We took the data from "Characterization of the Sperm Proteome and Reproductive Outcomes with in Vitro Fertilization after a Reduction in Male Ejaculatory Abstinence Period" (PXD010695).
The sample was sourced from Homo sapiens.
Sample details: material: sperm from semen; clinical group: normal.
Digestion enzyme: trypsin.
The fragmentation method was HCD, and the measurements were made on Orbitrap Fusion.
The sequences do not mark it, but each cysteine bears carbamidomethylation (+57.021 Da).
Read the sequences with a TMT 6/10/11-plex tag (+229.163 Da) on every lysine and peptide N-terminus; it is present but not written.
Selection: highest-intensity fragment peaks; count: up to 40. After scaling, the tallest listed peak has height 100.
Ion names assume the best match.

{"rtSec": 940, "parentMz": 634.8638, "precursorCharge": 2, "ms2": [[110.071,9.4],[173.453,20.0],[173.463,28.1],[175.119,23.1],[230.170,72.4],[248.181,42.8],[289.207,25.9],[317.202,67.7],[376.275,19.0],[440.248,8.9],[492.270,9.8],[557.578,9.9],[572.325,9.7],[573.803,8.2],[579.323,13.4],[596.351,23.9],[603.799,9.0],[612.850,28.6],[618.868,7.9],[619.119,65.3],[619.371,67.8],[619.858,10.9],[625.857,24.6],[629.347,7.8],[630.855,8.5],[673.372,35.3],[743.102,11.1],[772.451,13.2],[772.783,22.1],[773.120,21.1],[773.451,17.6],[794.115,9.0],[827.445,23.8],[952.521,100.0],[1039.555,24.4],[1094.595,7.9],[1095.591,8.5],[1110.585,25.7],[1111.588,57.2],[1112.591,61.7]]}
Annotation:
- y1 +R, 175.119
- y6, 596.351
- y10, 952.521
- b1 +S, 317.202
- b4 +PGT, 572.325
- b5 +T, 673.372
- b7 +PG, 827.445
- b10 +PLG, 1094.595
- y6-17, 579.323
- a1, 289.207
- precursor-18^2, 625.857
- tag ion, 230.170
- b10 isotope, 1095.591
Hits: {"SPGTTPGPLGR": 0.99}
Chemical formula: C52[13C]4H94N15[15N]O17
Error: +3.4 ppm
Protein match: Spermatogenesis-associated protein 31H1 (SPATA31H1, Q68DN1)
Location: 460-470
Neutral mass: 1267.713 Da